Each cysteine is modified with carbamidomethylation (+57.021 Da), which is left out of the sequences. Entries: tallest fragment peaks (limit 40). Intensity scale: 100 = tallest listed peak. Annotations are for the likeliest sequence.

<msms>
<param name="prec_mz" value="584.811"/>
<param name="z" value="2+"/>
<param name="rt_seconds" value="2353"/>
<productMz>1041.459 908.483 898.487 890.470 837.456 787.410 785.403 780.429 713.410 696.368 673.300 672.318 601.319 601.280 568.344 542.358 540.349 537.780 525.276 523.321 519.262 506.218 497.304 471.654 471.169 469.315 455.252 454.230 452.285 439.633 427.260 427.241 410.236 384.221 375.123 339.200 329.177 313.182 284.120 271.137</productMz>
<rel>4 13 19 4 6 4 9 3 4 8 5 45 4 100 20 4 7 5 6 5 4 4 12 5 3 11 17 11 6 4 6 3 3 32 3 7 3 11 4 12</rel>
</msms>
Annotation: 601.280 y6, 672.318 y7 +A, 785.403 y8 +L, 898.487 y9 +I, 271.137 b4, 384.221 b5 +I, 497.304 b6 +L, 568.344 b7 +A, 908.483 b11, 890.470 b11-18, 469.315 a6, 540.349 a7, 454.230 internal PEGGL
Top hit: GAAAILAPEGGLE
Estimated confidence: 90%
Elemental formula: C51H85N13O18
Calculated mass: 1167.6136 Da
Cleavages seen: 5 of 12
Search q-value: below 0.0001
Specificity: one end was not made by the enzyme
Stretches of unproven order: G1-A4, P8-G11, L12-E13

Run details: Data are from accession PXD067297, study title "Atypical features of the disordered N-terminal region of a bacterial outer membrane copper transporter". Taxonomy: Caulobacter vibrioides NA1000. Recorded for this sample: strain: NA1000; medium: PYE. Digestion was done with trypsin. Spectra were acquired on timsTOF Pro.